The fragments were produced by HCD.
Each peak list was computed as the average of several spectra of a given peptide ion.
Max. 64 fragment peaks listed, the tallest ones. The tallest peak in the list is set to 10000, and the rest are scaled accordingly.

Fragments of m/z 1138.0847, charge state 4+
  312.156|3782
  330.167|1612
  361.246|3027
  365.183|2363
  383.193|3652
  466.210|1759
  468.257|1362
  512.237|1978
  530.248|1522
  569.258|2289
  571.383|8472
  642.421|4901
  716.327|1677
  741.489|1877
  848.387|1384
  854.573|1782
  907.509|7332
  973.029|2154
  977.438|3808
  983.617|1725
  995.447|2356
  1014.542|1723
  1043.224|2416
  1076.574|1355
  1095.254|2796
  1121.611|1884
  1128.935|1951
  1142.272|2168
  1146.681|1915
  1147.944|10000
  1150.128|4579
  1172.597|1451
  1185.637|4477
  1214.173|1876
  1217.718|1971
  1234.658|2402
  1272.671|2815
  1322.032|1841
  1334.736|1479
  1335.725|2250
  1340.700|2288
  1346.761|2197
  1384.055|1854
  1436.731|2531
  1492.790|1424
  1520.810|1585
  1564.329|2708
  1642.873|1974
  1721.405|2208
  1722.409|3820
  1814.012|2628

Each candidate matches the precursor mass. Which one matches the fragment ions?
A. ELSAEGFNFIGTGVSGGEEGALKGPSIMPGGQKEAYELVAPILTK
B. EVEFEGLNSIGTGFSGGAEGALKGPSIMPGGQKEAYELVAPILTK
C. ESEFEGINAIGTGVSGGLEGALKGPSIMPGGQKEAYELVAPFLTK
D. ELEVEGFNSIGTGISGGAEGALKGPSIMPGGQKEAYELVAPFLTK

A
Tally of matched b and y ions: 31 for A, 16 for B, 2 for C and 1 for D.

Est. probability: 99%
Peak annotations: {"361.246": "y3 +LTK", "571.383": "y5 +PI", "642.421": "y6 +A", "741.489": "y7 +V", "854.573": "y8 +L", "983.617": "y9 +E", "1146.681": "y10 +Y", "1217.718": "y11 +A", "1346.761": "y12 +E", "1814.012": "y17", "907.509": "y17 2+", "973.029": "y18 2+ +M", "1121.611": "y21 2+ +PSI", "1150.128": "y22 2+ +G", "1214.173": "y23 2+ +K", "1334.736": "y26 2+ +GAL", "1520.810": "y30 2+", "1564.329": "y31 2+ +S", "1043.224": "y31 3+", "1095.254": "y33 3+ +GV", "1128.935": "y34 3+ +T", "1721.405": "y35 2+ +G", "1147.944": "y35 3+", "1185.637": "y36 3+ +I", "1234.658": "y37 3+ +F", "1272.671": "y38 3+ +N", "1340.700": "y40 3+ +GF", "330.167": "b3 +ELS", "530.248": "b5 +AE", "848.387": "b8 +GFN", "995.447": "b9 +F", "312.156": "b3-H2O", "383.193": "b4-H2O", "512.237": "b5-H2O", "569.258": "b6-H2O", "716.327": "b7-H2O", "977.438": "b9-H2O", "466.210": "GFNF internal", "468.257": "PGGQK internal"}